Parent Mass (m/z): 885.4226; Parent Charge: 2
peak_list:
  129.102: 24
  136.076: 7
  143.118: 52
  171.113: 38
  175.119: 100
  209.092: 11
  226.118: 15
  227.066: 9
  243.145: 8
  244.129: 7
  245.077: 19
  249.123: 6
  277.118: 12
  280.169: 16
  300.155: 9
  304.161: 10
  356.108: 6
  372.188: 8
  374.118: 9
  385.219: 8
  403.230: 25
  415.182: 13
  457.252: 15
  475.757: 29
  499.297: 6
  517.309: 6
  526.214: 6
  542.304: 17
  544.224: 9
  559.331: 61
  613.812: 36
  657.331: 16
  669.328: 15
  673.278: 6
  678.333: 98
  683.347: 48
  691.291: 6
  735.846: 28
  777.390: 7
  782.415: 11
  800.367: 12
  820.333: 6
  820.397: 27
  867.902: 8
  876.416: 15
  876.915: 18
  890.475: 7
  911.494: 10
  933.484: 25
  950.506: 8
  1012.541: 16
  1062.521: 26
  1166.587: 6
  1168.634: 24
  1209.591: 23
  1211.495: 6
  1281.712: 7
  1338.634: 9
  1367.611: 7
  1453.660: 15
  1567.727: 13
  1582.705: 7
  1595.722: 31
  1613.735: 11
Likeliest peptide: GLEDEFELYDRVER [very strong]
Modifications: none
Chemical formula: C77H116N20O28
Precursor mass error: +2.2 ppm
Share of listed intensity explained: 76%
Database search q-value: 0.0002
From protein: Citrate synthase (Cthe_3027, A3DJU4)
Protein positions: 358-371
Neutral mass: 1768.831 Da
Fragment assignments:
175.119	y1 +R
304.161	y2 +E
403.230	y3 +V
559.331	y4 +R
950.506	y7 +LYD
475.757	y7(2+)
613.812	y9(2+) +FE
678.333	y10(2+) +E
735.846	y11(2+) +D
800.367	y12(2+) +E
171.113	b2 +GL
300.155	b3 +E
415.182	b4 +D
544.224	b5 +E
691.291	b6 +F
820.333	b7 +E
1367.611	b11
1595.722	b13 +VE
385.219	y3-18
542.304	y4-17
657.331	y5-17
820.397	y6-17
933.484	y7-17
1062.521	y8-17
1209.591	y9-17
1338.634	y10-17
669.328	y10-18(2+)
1453.660	y11-17
1582.705	y12-17
526.214	b5-18
673.278	b6-18
143.118	a2
1567.727	a13
876.416	precursor-18(2+)
876.915	precursor-17(2+)
227.066	int ED-18
245.077	int ED
249.123	int EF-28
277.118	int EF
356.108	int EDE-18
374.118	int EDE
136.076	imm. Y

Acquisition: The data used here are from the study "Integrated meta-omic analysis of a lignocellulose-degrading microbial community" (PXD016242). Sample conditions: organism: SEM1b microbial consortium (Ruminiclostridium thermocellum, Coprothermobacter proteolyticus, Methanothermobacter thermautotrophicus and others); material: cells from culture; medium: spruce cellulose medium; time: 23 h. Protein cleavage by trypsin. These are HCD spectra acquired on Q Exactive.